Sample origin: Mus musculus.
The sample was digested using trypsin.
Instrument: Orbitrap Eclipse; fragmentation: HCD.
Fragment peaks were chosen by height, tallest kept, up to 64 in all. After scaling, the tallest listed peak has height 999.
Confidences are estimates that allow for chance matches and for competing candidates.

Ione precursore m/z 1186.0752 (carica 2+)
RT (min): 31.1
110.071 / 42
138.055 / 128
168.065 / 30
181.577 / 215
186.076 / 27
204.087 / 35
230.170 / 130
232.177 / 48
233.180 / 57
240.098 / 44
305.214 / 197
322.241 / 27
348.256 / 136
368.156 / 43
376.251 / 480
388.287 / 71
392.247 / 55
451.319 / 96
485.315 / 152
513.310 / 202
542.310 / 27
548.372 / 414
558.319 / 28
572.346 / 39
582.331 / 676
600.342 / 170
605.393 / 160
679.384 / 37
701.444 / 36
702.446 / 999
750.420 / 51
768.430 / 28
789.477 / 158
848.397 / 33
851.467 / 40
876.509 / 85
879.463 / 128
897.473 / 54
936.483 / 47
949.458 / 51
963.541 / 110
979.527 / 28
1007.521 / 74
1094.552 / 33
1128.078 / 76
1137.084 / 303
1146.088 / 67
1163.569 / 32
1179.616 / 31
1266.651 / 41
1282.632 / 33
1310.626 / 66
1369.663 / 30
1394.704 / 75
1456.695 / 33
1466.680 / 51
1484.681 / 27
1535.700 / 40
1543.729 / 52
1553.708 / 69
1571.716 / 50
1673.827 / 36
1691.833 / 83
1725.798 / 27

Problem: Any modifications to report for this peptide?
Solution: Yes, specifically a TMTpro tag on the N-terminus, phosphorylation on S3 and a TMTpro tag on K18.

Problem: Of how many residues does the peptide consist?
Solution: 18 residues long.

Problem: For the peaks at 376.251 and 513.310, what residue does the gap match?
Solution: Difference 137.059, in line with histidine (H) (residue mass 137.059).

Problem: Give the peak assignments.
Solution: 451.319 (y1), 548.372 (y2), 605.393 (y3), 702.446 (y4), 789.477 (y5), 876.509 (y6), 963.541 (y7), 1179.616 (y9), 1266.651 (y10), 1394.704 (y12), 1691.833 (y15), 376.251 (b1), 513.310 (b2), 848.397 (b5), 1673.827 (y15-H2O), 949.458 (y17-H3PO4^2+), 582.331 (b3-H3PO4), 679.384 (b4-H3PO4), 750.420 (b5-H3PO4), 879.463 (b6-H3PO4), 936.483 (b7-H3PO4), 1007.521 (b8-H3PO4), 1094.552 (b9-H3PO4), 1310.626 (b11-H3PO4), 1484.681 (b13-H3PO4), 1571.716 (b14-H3PO4), 1725.798 (b16-H3PO4), 348.256 (a1), 485.315 (a2), 1137.084 (prec-H3PO4^2+), 110.071 (Imm-H), 305.214 (intact tag)

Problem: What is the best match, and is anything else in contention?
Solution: [+304.2071]-AHS[+79.9663]PAEGASSESSSPGPK[+304.2071] (0.99)